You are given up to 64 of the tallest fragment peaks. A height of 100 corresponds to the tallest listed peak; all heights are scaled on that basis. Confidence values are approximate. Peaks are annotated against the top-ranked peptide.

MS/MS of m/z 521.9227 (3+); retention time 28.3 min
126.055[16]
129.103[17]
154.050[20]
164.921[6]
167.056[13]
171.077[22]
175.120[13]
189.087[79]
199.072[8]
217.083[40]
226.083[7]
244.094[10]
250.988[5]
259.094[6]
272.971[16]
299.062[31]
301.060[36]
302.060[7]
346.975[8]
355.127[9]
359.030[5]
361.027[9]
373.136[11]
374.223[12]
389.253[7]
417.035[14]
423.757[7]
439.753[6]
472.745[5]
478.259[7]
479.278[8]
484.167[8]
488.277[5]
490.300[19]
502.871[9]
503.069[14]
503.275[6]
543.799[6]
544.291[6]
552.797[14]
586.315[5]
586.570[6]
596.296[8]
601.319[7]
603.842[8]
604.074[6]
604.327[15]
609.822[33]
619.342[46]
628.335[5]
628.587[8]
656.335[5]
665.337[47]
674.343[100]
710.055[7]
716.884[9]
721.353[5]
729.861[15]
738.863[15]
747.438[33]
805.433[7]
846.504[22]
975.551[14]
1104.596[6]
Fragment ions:
175.120	y1
389.253	y3
490.300	y4
619.342	y5
747.438	y6
374.223	y6++
846.504	y7
423.757	y7++
975.551	y8
488.277	y8++
1104.596	y9
552.797	y9++
609.822	y10++
674.343	y11++
738.863	y12++
217.083	b2
479.278	y8-H2O++
543.799	y9-H2O++
544.291	y9-NH3++
665.337	y11-H2O++
729.861	y12-H2O++
199.072	b2-H2O
189.087	a2
226.083	int EN-H2O
244.094	int EN
259.094	int EE
355.127	int EEN-H2O
373.136	int EEN
ID: SEENEEVKETTLR
Estimated confidence: 0.99
Runners-up: none in contention
PTMs: none | Elemental formula: C63H106N18O28 | Monoisotopic mass: 1562.7424 Da | Intensity explained: 61% | Protein: Cyclin-dependent kinase-like 5 (CDKL5, O76039) | Species: Homo sapiens | Residues the ladder does not order: T11-L12

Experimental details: Sample source (organism): Homo sapiens. Fragmented using HCD.